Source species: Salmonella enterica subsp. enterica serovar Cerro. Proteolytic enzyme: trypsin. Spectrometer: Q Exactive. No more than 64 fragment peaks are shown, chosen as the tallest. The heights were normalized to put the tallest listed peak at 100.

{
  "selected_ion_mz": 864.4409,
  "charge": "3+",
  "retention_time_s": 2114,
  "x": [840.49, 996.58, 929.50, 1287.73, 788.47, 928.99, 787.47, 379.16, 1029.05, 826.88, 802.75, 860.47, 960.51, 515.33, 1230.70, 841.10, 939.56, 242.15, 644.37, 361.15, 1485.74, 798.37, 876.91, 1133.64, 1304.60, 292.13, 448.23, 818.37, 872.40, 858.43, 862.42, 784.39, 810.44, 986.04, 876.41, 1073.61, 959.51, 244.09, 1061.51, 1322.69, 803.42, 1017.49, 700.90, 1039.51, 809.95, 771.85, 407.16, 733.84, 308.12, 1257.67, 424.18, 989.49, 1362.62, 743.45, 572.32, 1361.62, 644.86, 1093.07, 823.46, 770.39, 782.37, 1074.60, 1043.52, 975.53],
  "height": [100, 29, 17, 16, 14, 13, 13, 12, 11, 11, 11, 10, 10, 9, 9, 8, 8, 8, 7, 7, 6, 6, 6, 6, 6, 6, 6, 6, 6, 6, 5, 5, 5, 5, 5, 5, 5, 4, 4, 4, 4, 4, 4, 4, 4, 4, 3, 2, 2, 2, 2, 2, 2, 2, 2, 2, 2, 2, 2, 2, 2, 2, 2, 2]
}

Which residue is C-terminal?
Arginine, symbol R.

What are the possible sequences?
AN[+0.9840]GYQSLHTSMIGPHGVPVEVQIR, probable

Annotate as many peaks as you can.
QI internal = 242.15 | b3 = 244.09 | a4 = 379.16 | b4 = 407.16 | y4 = 515.33 | y5 = 644.37 | y13(2+) = 700.90 | y6 = 743.45 | b15(2+) = 798.37 | y15(2+) = 809.95 | b16-NH3(2+) = 818.37 | y7-NH3 = 823.46 | b16(2+) = 826.88 | y7 = 840.49 | precursor-H2O(3+) = 858.43 | y16(2+) = 860.47 | b8 = 872.40 | b17(2+) = 876.41 | b17(2+) M+1 = 876.91 | y17(2+) = 928.99 | y17(2+) M+1 = 929.50 | y8 = 939.56 | y9 = 996.58 | y19(2+) = 1029.05 | y20(2+) = 1093.07 | y10 = 1133.64 | y11 = 1230.70 | y12 = 1287.73 | b12 = 1304.60 | b13 = 1361.62 | b13 M+1 = 1362.62

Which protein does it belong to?
guanosine-3',5'-bis(diphosphate) 3'-diphosphatase (spoT, A0A2T9Q998), residues 300 to 323 (not unique: other genes encoding it, 1).

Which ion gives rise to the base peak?
m/z 840.49 corresponds to y7, i.e. the last 7 residues (PVEVQIR), charge 1+.

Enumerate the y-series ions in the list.
y4, y5, y6, y7, y8, y9, y10, y11, y12, y13, y15, y16, y17, y19 and y20.

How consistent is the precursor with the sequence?
The expected m/z is 864.4393, making the error +1.8 ppm.